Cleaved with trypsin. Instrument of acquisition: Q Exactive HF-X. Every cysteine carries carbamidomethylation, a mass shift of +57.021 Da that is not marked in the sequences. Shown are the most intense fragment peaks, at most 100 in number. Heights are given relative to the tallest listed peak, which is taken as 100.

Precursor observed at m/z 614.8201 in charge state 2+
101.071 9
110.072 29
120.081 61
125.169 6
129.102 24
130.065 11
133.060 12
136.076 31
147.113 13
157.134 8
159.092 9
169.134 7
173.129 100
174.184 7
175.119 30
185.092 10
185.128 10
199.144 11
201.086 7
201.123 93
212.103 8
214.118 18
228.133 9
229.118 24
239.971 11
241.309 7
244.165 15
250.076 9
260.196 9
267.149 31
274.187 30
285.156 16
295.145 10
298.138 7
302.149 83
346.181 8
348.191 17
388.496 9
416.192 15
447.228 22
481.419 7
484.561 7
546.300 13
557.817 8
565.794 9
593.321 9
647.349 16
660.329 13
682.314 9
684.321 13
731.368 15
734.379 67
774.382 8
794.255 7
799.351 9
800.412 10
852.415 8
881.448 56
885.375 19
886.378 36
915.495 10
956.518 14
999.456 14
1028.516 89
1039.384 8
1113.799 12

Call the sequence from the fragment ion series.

Precursor: m/z 614.8201; charge: 2+; neutral mass: 1227.626 Da.

The y ladder begins at 19.018 (water plus a proton) and is read from the C-terminus:
y1 175.119: +156.101 = R
y3 346.181: +171.062 = a gap that fits G + N (order open)
y4 447.228: +101.047 = T
y5 546.300: +99.072 = V
y6 647.349: +101.049 = T
y7 734.379: +87.030 = S
y8 881.448: +147.069 = F
y9 1028.516: +147.068 = F
From: last y ion; to: whole peptide (MH+); difference: 200.12 = a gap that fits L/I + S, or T + V (order open)

b series | from N-terminus | start H+ (1.007):
b2 201.123: +200.116 = a gap that fits L/I + S, or T + V (order open)
b3 348.191: +147.068 = F

Putting the steps together: [200.116]FFSTVT[171.062]R. This is not a full sequence.

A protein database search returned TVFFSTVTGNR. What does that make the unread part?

- TV: calculated 200.116, observed 200.116
- GN: calculated 171.064, observed 171.062
Calculated mass 1227.625 Da; observed 1227.626 Da.

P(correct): 99%
Identified fragments:
mz,ion
173.129,a2
201.123,b2
1028.516,y9
734.379,y7
120.081,F immonium
881.448,y8
267.149,internal FF-CO
175.119,y1
447.228,y4
348.191,b3
647.349,y6
546.300,y5
295.145,internal FF
346.181,y3